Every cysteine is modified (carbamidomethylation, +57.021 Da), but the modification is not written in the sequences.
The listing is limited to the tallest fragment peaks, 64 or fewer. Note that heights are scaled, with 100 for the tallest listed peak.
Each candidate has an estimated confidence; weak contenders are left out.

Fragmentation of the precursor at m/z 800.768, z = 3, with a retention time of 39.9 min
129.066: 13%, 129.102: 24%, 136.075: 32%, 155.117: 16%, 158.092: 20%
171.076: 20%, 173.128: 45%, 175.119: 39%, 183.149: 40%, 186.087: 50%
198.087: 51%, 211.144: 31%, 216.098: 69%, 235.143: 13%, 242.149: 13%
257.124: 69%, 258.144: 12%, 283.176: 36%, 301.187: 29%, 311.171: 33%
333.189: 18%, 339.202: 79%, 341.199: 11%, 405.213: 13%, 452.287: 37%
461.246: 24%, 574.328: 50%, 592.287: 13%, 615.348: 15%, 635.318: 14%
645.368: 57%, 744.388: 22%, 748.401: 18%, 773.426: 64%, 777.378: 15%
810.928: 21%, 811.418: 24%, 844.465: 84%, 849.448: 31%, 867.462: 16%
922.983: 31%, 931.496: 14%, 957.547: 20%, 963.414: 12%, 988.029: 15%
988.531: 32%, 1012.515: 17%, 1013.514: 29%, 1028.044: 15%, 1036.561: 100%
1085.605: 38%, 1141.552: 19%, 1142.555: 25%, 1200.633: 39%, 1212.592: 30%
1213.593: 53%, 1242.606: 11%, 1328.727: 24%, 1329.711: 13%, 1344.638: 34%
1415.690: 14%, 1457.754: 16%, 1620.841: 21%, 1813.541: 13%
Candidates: {"GASIPLQLYEKDQLAQALQSAR": "99%"}
PTMs: none | Elemental formula: C105H174N30O34 | Calculated monoisotopic mass: 2399.2809 Da | Share of listed intensity explained: 63% | Bonds covered: 18 of 21 | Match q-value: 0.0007
Marked peaks:
* 129.066 = b2
* 136.075 = imm Y
* 158.092 = y1-NH3
* 175.119 = y1
* 183.149 = int. IP-CO
* 198.087 = b3-H2O
* 211.144 = int. IP
* 216.098 = b3
* 242.149 = int. LQ
* 258.144 = int. EK
* 311.171 = b4-H2O
* 333.189 = y3
* 339.202 = int. PLQ
* 405.213 = int. QLY
* 452.287 = int. IPLQ
* 461.246 = y4
* 574.328 = y5
* 615.348 = int. PLQLY
* 645.368 = y6
* 744.388 = int. PLQLYE
* 773.426 = y7
* 810.928 = y14++
* 844.465 = y8
* 867.462 = y15++
* 922.983 = y16-NH3++
* 931.496 = y16++
* 957.547 = y9
* 988.029 = y17++
* 988.531 = y17++ 13C
* 1028.044 = y18-NH3++
* 1036.561 = y18++
* 1085.605 = y10
* 1200.633 = y11
* 1328.727 = y12
* 1620.841 = y14

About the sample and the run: Proteolytic enzyme: trypsin. Instrument of acquisition: Orbitrap Fusion.